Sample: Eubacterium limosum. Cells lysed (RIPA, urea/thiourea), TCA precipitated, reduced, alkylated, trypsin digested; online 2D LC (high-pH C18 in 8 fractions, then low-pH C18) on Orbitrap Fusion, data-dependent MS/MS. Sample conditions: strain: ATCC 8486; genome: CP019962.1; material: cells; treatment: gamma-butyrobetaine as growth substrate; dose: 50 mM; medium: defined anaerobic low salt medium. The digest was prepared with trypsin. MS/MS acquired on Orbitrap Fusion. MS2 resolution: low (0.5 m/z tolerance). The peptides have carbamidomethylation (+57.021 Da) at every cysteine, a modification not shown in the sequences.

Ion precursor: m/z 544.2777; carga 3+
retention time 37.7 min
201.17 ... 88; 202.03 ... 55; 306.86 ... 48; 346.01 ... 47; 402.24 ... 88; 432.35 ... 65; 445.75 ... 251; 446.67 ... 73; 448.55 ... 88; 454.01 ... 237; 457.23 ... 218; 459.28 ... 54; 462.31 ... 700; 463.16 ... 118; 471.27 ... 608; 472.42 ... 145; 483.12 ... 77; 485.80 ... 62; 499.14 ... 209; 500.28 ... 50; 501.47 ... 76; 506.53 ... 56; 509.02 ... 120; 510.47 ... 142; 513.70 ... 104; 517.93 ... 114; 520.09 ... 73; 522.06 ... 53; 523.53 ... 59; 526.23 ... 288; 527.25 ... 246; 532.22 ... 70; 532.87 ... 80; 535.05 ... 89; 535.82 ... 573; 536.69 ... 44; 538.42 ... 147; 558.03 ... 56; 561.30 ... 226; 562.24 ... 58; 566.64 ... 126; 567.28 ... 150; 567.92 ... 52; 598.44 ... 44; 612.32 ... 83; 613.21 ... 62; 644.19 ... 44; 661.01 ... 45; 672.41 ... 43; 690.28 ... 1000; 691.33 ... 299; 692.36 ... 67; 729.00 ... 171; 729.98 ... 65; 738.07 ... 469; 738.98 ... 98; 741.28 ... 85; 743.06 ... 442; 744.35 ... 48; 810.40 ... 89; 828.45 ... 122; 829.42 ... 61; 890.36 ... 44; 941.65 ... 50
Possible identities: {"GVDNILESLEEDGIK": "99%"}
PTMs: none | Elemental formula: C69H115N17O28 | Error: +0.9 ppm | Explained intensity: 64% | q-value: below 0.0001 | Protein match: Glutathione biosynthesis bifunctional protein GshAB (gshAB, A0ABT5UR98) | Protein positions: 281-295 | Protein's organism: Eubacterium limosum | Neutral mass: 1629.811 Da
Annotation: y7++ 402.24; y4 432.35; y8++ 445.75; b9-H2O++ 462.31; b9++ 471.27; b5 499.14; b5 isotope 500.28; y9++ 510.47; b10++ 535.82; prec-H2O+++ 538.42; y5 561.30; y5 isotope 562.24; y10++ 567.28; b6 612.32; y6 690.28; y6 isotope 691.33; y13-H2O++ 729.00; y13++ 738.07; b7 741.28; b14++ 743.06; b8-H2O 810.40; b8 828.45; b8 isotope 829.42; y8 890.36; b9 941.65